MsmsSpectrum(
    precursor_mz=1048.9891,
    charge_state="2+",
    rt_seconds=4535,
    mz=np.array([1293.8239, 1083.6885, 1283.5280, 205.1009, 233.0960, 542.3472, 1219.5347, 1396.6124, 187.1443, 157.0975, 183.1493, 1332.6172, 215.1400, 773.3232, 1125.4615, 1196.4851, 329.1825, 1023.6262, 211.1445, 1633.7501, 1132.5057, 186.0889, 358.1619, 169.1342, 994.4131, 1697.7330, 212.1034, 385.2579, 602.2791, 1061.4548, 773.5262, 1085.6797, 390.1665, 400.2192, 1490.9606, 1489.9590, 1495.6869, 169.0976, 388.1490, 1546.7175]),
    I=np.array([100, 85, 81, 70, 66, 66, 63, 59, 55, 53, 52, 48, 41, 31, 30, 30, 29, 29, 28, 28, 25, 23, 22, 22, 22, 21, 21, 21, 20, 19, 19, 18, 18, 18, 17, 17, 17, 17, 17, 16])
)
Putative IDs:
1. TLNASDVLSAMEEM(+15.99)EFQR(+10.01)	85%
2. anything else	15%
PTMs: oxidation on M14 and a heavy SILAC label on R18
Theoretical neutral mass: 2095.9430 Da
Precursor error: +9.9 ppm
Matched intensity: 43%
Cleavages seen: 9 of 17
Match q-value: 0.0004
Protein match: DNA polymerase epsilon subunit 3 (POLE3, Q9NRF9)
Position in protein: 63-80
Species: Homo sapiens
Observed mass: 2095.964 Da
Peaks accounted for: 994.41 [y7], 1125.46 [y8], 1196.49 [y9], 1283.53 [y10], 1396.61 [y11], 1495.69 [y12], 1697.73 [y14], 215.14 [b2], 329.18 [b3], 400.22 [b4], 602.28 [b6], 1061.45 [y8-64], 1219.53 [y10-64], 1332.62 [y11-64], 1546.72 [y13-64], 1633.75 [y14-64], 187.14 [a2], 388.15 [internal NASD]

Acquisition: In terms of species, the sample is from Homo sapiens. Sample conditions: strain: HAP1; material: cells; dose: 5 µM; time: 4 hours; extract: diGly (ubiquitin remnant) peptide enrichment. Protein cleavage by trypsin. Run on Q Exactive Plus, fragmented with HCD.